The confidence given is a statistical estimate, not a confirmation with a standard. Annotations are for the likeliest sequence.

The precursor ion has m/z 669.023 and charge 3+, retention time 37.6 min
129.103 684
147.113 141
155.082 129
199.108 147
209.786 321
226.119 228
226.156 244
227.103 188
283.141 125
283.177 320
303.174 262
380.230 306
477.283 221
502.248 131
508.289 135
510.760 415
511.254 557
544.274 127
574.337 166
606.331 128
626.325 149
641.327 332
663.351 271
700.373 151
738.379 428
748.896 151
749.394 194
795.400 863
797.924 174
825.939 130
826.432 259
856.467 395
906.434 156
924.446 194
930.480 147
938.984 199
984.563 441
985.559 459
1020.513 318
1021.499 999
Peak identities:
129.103: y1-H2O
147.113: y1
155.082: internal GP
199.108: internal PQ[+0.9840]-CO
226.119: internal PQ
226.156: b2
227.103: internal PQ[+0.9840]
283.141: internal PQG
283.177: internal PGK
303.174: b6(2+)
380.230: internal PPGK
477.283: internal PPPGK
502.248: y10-H2O(2+)
508.289: b5
511.254: y10(2+)
544.274: y5
574.337: internal PPPPGK
626.325: y19(3+)
641.327: y6
663.351: p-NH3(3+)
738.379: y7
749.394: y15(2+)
795.400: y8
797.924: y16(2+)
826.432: y17(2+)
856.467: b9
906.434: y9-H2O
924.446: y9
930.480: y19-NH3(2+)
938.984: y19(2+)
984.563: b10
985.559: b10 M+1
1021.499: y10
First choice: KPQGPPPPGKPQ[+0.9840]GPPPQGDK
Conf.: firm
Runners-up: none
Chemical formula: C90H141N25O27
Theoretical neutral mass: 2004.0429 Da
Matched intensity: 86%
Observed mass: 2004.047 Da
Residues whose order the peaks leave open: P7-G9, P16-D19

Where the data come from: Organism of origin: Homo sapiens. Conditions of this sample: material: stimulated saliva; extract: LysC and trypsin digest; method: nano-LC C18 reversed phase, Q Exactive HF, top12 DDA HCD. Ions fragmented via HCD.